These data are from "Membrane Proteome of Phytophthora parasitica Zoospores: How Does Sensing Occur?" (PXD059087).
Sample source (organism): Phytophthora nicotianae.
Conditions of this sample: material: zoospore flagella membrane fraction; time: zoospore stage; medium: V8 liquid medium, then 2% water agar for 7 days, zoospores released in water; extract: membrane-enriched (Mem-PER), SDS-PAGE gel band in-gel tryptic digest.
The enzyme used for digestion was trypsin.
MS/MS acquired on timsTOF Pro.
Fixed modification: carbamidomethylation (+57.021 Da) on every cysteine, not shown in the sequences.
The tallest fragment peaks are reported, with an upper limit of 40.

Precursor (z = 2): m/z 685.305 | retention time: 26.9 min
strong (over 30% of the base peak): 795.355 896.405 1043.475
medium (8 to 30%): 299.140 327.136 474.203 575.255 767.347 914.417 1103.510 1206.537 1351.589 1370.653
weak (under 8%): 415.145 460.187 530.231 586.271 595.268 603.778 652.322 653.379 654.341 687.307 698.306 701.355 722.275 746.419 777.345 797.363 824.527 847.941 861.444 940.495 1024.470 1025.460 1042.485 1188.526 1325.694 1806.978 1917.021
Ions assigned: 698.306 y6, 795.355 y7, 896.405 y8, 1043.475 y9, 1206.537 y10, 603.778 y10++, 327.136 b2, 474.203 b3, 575.255 b4, 777.345 y7-H2O, 1025.460 y9-H2O, 1188.526 y10-H2O, 595.268 y10-NH3++, 299.140 a2
Peptide matches:
* YYFTPSDDSFK (prob. 0.99)
Formula: C65H84N12O21
Calculated mass: 1368.5874 Da
Explained intensity: 69%
Residues whose order the peaks leave open: S6-K11